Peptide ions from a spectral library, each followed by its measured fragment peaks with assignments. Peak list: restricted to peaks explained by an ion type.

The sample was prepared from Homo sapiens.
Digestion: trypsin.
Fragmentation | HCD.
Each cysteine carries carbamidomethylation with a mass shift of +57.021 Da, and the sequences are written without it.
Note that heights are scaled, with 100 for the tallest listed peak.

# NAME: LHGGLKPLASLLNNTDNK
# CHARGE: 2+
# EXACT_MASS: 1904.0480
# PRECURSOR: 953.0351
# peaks
110.072 [30] imm. H
129.102 [100] y1-H2O
147.113 [17] y1
223.156 [21] a2
251.151 [94] b2
261.156 [40] y2
308.172 [23] b3
337.198 [12] a4
365.193 [52] b4
376.185 [16] y3
450.283 [31] a5
477.233 [12] y4
478.279 [52] b5
591.276 [12] y5
606.375 [20] b6
705.316 [21] y6
818.415 [17] y7
1018.521 [11] y9
1282.669 [16] y12-NH3
1299.694 [47] y12
Probability: 99%